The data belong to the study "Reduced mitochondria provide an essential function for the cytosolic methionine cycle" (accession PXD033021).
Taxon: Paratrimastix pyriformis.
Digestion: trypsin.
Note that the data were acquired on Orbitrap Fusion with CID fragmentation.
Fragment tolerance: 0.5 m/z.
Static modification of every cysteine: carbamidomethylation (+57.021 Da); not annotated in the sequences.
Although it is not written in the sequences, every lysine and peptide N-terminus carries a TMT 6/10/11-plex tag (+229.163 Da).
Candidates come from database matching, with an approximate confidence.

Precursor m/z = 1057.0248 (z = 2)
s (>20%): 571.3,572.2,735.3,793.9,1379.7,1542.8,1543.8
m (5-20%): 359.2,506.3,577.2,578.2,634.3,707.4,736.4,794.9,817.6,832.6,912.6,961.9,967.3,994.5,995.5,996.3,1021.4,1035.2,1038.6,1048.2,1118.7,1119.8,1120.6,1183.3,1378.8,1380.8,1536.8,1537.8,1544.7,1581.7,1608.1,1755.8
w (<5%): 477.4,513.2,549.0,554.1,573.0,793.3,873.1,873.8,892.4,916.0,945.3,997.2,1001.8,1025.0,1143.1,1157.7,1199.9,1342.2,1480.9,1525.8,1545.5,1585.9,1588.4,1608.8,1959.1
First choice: EFAGTPYPFGMDPIWR, 99%
Modifications: only the fixed ones | Molecular formula: C98[13C]4H142N21[15N]O25S | Monoisotopic mass: 2112.0342 Da | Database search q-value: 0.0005 | Protein match: V-type proton ATPase subunit a (PAPYR_10425, A0ABQ8U8U1) | Taxon: Paratrimastix pyriformis | Peptide ends: one end was not made by the enzyme
What each peak is:
ion	m/z
y4	571.3
y6	817.6
y8	1021.4
y9	1118.7
y11	1378.8
y13	1536.8
b1	359.2
b2	506.3
b3	577.2
b4	634.3
b5	735.3
b6	832.6
b7	995.5
b12	1542.8
a5	707.4
precursor-H2O^2	1048.2
y4 13C	572.2
b3 13C	578.2
b5 13C	736.4
y9 13C	1119.8